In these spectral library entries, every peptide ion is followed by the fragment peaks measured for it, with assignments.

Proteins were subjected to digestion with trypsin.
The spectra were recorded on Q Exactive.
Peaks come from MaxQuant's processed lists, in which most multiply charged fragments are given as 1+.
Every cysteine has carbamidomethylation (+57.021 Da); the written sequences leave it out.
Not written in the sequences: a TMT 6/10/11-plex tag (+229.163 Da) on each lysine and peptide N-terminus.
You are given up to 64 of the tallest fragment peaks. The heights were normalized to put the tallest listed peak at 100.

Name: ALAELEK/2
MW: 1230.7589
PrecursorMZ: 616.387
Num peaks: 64
120.081 5
158.093 5
173.150 4
175.119 20
175.156 3
176.160 5
183.149 7
186.153 4
188.160 8
210.067 3
211.144 3
229.167 4
230.170 100 whole tag
248.181 33
273.212 12 a1+
286.151 3
288.203 3
301.207 28 b1+
301.243 7
315.259 12
329.239 11
343.254 13
361.211 4
376.276 25 y1+
386.296 5 a2+
414.291 18 b2+
442.323 3
444.266 5
457.297 6
460.278 6
472.297 4
485.328 13 b3+
505.318 9 y2+
541.391 3
583.804 5
586.376 4 a4+
588.338 3
604.366 3
614.371 25 b4+
618.403 11 y3+
690.415 3
705.376 4
717.415 3
718.409 13
727.455 10 b5+
742.448 6
747.445 7 y4+
753.394 3
789.483 3
817.477 7
818.482 10 y5+
842.484 3
856.497 7 b6+
871.490 6
874.506 3
904.500 5
919.426 5
931.566 8 y6+
1002.602 3
1074.642 27
1075.598 9
1078.605 4
1231.766 48 p+
1258.605 4
P(correct): 99%